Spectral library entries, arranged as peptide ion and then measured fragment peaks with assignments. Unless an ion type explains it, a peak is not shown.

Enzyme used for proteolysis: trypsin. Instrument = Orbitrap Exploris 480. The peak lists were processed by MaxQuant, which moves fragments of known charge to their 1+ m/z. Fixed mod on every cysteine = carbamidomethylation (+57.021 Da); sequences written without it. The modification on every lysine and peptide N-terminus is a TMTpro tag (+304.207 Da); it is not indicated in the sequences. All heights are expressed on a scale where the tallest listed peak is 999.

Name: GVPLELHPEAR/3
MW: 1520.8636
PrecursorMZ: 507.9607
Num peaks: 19
110.071 953 H immonium
175.119 128 y1
246.155 315 y2
305.158 100 y5^2+
305.213 145 whole tag
362.235 231 b1
433.308 132 a2
455.224 87 y4-NH3
461.303 999 b2
472.250 908 y4
609.308 221 y5
671.442 150 b4
722.390 107 y6
800.482 392 b5
851.436 175 y7
913.565 148 b6
964.522 42 y8
965.524 51 y8 isotope
1061.571 260 y9
P(correct): 99%

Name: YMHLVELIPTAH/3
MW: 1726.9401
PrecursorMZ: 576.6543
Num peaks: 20
110.071 999 H immonium
136.075 62 Y immonium
156.076 383 y1
181.097 55 int. PT-H2O
199.107 36 int. PT
227.112 111 y2
252.133 39 int. PTA-H2O
270.144 34 int. PTA
305.214 50 whole tag
342.202 30 int. LVE
425.213 212 y4
440.281 28 a1
468.277 173 b1
474.767 61 b5^2+
538.294 22 y5
571.320 27 a2
599.317 529 b2
736.375 561 b3
849.459 147 b4
1077.569 302 b6
P(correct): 99%

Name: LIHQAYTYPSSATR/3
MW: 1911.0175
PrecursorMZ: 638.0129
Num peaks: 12
110.071 999 H immonium
136.075 192 Y immonium
305.213 569 whole tag
418.297 511 b1
531.380 812 b2
618.318 525 y6
668.439 735 b3
781.382 224 y7
796.496 751 b4
867.534 322 b5
882.428 396 y8
1045.491 352 y9
P(correct): 99%